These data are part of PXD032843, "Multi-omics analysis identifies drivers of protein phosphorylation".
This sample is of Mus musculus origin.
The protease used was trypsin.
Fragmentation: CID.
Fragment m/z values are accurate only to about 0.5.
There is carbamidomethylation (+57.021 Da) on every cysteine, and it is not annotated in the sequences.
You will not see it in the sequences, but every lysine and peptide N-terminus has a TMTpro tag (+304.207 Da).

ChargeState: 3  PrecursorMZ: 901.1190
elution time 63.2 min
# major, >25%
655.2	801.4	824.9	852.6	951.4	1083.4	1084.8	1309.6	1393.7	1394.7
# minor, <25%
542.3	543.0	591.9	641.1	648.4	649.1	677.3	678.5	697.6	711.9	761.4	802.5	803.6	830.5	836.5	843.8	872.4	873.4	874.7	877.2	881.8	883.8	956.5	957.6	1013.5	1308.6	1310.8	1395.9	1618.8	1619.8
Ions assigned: 542.3: y10 2+; 648.4: b10-H3PO4 2+; 655.2: y12 2+; 677.3: b4; 711.9: y13 2+; 761.4: b12-H3PO4 2+; 801.4: y7; 802.5: y7 iso1; 824.9: y15 2+; 872.4: y8; 873.4: b6; 951.4: b15 2+; 956.5: b7-H3PO4; 957.6: b7-H3PO4 iso1; 1013.5: y18 2+; 1083.4: y10; 1308.6: y12; 1393.7: b10; 1618.8: b12
Possible identities:
  SPTSPVT[Phospho]PELPQPNAPTEVEAR (70%)
  S[Phospho]PTSPVTPELPQPNAPTEVEAR (10%)
  SPTS[Phospho]PVTPELPQPNAPTEVEAR (10%)
The site of the modification is ambiguous.
Species: Mus musculus; Precursor neutral mass: 2700.335 Da